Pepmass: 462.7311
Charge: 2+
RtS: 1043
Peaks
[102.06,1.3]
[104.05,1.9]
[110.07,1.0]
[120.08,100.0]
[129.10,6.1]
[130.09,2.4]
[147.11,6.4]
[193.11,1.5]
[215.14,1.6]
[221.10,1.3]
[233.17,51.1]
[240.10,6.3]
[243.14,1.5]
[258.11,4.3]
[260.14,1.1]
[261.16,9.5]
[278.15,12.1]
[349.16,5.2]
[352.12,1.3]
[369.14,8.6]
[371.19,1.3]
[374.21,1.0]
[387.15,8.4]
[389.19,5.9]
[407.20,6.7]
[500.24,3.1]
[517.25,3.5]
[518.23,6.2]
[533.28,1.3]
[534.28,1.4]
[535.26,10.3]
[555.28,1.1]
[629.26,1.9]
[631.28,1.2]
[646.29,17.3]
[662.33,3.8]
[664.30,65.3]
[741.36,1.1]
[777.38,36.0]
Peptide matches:
* FLEQEMK: 0.99
Mods: none; Matched intensity: 93%; Bonds covered: 6 of 6; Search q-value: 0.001; Source protein: Phosphoenolpyruvate-protein phosphotransferase (SAMN02745219_02478, A0A1M6J0X3); Neutral mass: 923.448 Da; Stretches of unproven order: none
Labelled peaks: y_1 (147.11), y_2 (278.15), y_3 (407.20), y_4 (535.26), y_5 (664.30), y_6 (777.38), y_6++ (389.19), b_2 (261.16), y_1-H2O (129.10), y_1-NH3 (130.09), y_2-H2O (260.14), y_4-H2O (517.25), y_4-NH3 (518.23), y_5-H2O (646.29), a_2 (233.17), LE-CO internal (215.14), EQ-H2O internal (240.10), LE internal (243.14), EQ internal (258.11), EQE-H2O internal (369.14), LEQ internal (371.19), EQE internal (387.15), imm(E) (102.06), imm(M) (104.05), imm(F) (120.08)

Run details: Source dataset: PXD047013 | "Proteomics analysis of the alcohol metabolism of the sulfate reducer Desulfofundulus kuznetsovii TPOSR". Taxonomy: Desulfofundulus sp. TPOSR. Experimental condition: strain: TPOSR (DSM 110707); genome: GCF_011393055.1; material: cells; treatment: methanol (20 mM) as electron donor; time: mid-exponential phase. The sample was digested using trypsin. Spectra were recorded on Orbitrap Exploris 480 using HCD fragmentation.